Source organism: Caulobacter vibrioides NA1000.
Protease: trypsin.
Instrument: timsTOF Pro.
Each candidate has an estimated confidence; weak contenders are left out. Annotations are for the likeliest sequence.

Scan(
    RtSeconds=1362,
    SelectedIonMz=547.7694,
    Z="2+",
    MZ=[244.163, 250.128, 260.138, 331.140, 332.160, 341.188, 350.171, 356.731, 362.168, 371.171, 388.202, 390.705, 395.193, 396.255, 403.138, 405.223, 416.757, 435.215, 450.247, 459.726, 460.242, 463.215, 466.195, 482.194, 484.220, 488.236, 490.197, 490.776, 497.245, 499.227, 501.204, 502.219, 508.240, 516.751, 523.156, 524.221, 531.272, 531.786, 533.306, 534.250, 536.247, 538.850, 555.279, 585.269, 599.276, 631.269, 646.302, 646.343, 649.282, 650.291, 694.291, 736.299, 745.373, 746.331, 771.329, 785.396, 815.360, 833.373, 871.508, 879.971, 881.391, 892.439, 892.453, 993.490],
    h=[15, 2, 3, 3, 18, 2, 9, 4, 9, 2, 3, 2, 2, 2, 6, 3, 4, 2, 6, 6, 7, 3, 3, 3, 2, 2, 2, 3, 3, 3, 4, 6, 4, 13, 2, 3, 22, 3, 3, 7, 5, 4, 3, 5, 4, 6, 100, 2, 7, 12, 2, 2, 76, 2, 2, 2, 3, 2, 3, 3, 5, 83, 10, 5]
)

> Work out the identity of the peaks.
244.163 y(2)+ +PK | 460.242 y(4)+ +TD | 531.272 y(5)+ +A | 646.302 y(6)+ +D | 745.373 y(7)+ +V | 892.439 y(8)+ +F | 993.490 y(9)+ +T | 497.245 y(9)++ | 350.171 b(3)+ +TTF | 341.188 y(3)-H2O+ | 488.236 y(9)-H2O++ | 332.160 b(3)-H2O+ | 833.373 b(8)-H2O+ | 362.168 int FVD | 463.215 int TFVD

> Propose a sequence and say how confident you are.
TTFVDATDPK (high, 99%)

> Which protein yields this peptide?
O-succinylhomoserine sulfhydrylase (metZ, A0A0H3C9I9), residues 131 to 140.

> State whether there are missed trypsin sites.
No missed sites.

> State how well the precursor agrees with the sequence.
Calc. m/z 547.7719, error -4.5 ppm.